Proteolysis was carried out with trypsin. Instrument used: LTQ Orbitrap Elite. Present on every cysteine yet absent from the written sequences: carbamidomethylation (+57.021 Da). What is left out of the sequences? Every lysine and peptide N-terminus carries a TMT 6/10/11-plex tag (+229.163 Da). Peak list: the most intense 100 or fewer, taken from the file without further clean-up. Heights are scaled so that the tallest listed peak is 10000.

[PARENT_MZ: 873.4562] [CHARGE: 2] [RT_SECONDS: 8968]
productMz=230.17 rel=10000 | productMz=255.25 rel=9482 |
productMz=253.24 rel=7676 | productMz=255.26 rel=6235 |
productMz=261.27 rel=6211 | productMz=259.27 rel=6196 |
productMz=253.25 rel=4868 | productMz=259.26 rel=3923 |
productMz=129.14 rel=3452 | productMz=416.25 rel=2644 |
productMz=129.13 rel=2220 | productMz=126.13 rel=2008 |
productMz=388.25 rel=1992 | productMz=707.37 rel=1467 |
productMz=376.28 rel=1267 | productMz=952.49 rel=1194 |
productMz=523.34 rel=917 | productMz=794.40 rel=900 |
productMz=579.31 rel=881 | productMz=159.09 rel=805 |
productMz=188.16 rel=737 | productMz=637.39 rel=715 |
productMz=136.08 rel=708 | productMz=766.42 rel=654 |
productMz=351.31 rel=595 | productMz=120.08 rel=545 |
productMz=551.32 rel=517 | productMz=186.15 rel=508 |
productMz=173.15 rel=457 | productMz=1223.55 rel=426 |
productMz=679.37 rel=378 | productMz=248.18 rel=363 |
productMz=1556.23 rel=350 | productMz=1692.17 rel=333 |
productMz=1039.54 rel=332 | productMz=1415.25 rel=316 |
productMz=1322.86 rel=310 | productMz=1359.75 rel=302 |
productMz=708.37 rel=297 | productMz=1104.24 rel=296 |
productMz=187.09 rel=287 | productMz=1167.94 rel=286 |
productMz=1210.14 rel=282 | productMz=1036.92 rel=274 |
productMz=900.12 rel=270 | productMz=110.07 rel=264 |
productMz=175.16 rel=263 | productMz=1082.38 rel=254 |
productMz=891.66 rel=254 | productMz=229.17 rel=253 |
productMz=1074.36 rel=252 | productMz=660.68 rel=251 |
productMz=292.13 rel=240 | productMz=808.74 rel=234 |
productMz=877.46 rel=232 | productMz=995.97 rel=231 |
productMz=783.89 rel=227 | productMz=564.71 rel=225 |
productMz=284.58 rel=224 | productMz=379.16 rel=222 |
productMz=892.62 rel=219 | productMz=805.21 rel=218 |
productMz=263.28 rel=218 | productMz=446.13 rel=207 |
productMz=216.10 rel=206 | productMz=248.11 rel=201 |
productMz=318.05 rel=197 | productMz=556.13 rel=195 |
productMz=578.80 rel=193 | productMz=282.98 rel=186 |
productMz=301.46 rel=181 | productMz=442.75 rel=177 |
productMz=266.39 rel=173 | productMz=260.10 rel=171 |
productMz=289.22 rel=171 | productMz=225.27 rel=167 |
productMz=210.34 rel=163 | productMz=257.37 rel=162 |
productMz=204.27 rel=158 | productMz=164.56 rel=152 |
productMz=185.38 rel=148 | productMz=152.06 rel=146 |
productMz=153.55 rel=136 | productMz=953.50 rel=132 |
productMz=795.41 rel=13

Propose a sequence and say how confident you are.
1) WYQSWENFK, probability 99%

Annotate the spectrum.
y1	376.28
y2	523.34
y3	637.39
y4	766.42
y6	1039.54
b1	416.25
b2	579.31
b3	707.37
b4	794.40
a1	388.25
a2	551.32
a3	679.37
immonium F	120.08
immonium Y	136.08
immonium W	159.09
cleaved tag	230.17
reporter ion	126.13
reporter ion	129.13
reporter ion	129.14
b3 M+1	708.37
b4 M+1	795.41

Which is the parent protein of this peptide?
Mitochondrial import inner membrane translocase subunit TIM44 (MGAL_10B046985, A0A8B6H3K7), residues 75 to 83.

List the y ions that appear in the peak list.
y1, y2, y3, y4 and y6.

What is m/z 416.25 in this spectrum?
Assignment for m/z 416.25: b1, i.e. the first residue (W), charge 1+.

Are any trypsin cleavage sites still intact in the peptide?
None.